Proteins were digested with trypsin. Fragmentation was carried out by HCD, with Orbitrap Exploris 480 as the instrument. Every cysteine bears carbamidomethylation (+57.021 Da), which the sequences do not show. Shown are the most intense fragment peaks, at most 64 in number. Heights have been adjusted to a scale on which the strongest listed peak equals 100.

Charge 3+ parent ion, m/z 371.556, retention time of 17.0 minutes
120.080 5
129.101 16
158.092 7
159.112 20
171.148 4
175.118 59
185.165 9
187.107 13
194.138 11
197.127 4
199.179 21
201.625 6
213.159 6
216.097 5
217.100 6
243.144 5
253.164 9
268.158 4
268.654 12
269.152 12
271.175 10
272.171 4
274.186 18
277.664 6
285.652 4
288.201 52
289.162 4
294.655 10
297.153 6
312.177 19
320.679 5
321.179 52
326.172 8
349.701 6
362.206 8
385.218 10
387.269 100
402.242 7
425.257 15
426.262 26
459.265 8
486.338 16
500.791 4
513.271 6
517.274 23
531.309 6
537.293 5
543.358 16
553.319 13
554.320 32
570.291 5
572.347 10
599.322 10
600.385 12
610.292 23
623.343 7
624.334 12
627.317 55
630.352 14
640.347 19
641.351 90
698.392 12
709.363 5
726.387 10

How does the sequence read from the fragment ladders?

A precursor at m/z 371.556 with charge 3+ means a neutral mass of 1111.646 Da.

y series | from C-terminus | start H2O + H+ (19.018):
y1 175.118: +156.100 = R
y2 288.201: +113.083 = L/I
y3 387.269: +99.068 = V
y4 486.338: +99.069 = V
y5 543.358: +57.020 = G
y6 600.385: +57.027 = G
MH+ - last y ion: 512.27 = an unread stretch

The b-ion series, read from the N-terminus, with a start of 1.007 (one proton):
b? 385.218: +384.211 = an unread stretch
b? 513.271: +128.053 = Q
b? 570.291: +57.020 = G
b? 627.317: +57.026 = G
b? 726.387: +99.070 = V
How far from the last b ion to MH+ minus water? 368.26 = an unread stretch

Putting the steps together: <gap 384.211>QGGVVLR. This is not a full sequence. Read L as L or I.

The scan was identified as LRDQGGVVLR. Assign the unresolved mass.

LRD accounts for the 384.211 gap (calc. 384.212).
Total: 1111.646 Da calculated, 1111.646 Da from the precursor.

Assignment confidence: 99%
Peak annotations:
- y3+, 387.269
- y1+, 175.118
- b6+, 627.317
- y2+, 288.201
- b6-NH3+, 610.292
- y5+, 543.358
- y4+, 486.338
- y6+, 600.385
- a7+, 698.392
- y3++, 194.138
- b7+, 726.387
- a6+, 599.322
- b3+, 385.218
- y2-NH3+, 271.175
- internal-VL-CO, 185.165
- b2-NH3+, 253.164
- y1-NH3+, 158.092
- internal-VL, 213.159
- b4+, 513.271
- b7-NH3+, 709.363
- b5+, 570.291
- b5++, 285.652